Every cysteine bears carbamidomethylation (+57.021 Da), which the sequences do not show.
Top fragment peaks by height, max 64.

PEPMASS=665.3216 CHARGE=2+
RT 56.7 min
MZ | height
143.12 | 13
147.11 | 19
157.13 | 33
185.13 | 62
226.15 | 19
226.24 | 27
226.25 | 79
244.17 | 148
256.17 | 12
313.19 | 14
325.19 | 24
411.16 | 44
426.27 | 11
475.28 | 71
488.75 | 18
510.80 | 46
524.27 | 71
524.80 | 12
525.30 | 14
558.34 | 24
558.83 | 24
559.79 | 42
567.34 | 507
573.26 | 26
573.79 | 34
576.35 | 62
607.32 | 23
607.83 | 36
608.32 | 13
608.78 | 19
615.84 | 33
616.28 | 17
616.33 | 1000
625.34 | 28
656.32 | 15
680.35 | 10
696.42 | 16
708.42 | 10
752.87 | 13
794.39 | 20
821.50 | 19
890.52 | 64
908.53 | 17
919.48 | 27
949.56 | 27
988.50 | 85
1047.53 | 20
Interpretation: LAAS[Phospho]LNRLS[Phospho]PK (confident, 99%)
Modified residues: phosphorylation on S4 and phosphorylation on S9
Chemical formula: C51H94N16O21P2
Error: +2.4 ppm
Share of listed intensity explained: 60%
Order not shown by the fragments: S4-L5, R7-L8
Assigned peaks: y(1) 147.11; a(2) 157.13; b(2) 185.13; y(2)-H2O 226.15; y(2) 244.17; b(3) 256.17; y(3)-H3PO4 313.19; b(4)-H3PO4 325.19; y(3) 411.16; y(4)-H3PO4 426.27; y(8)-H3PO4++ 488.75; y(9)-H3PO4++ 524.27; y(10)-H3PO4++ 559.79; y(9)++ 573.26; y(10)++ 608.78; precursor-H3PO4++ 616.33; precursor-H2O++ 656.32; y(5) 680.35; y(6)-H3PO4 696.42; b(7)-H3PO4 708.42; y(6) 794.39; b(8)-H3PO4 821.50; b(8) 919.48; b(9)-H3PO4 988.50; y(9)-H3PO4 1047.53

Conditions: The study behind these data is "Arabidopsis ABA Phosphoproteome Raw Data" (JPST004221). The sample comes from Arabidopsis thaliana. Recorded for this sample: strain: Col-0; genotype: wild type; material: root; treatment: abscisic acid (ABA); dose: 50 µM; time: 0 min; extract: phosphopeptide enrichment (HAMMOC). Digestion of the proteins employed trypsin. Spectra from Q Exactive, fragmentation method HCD.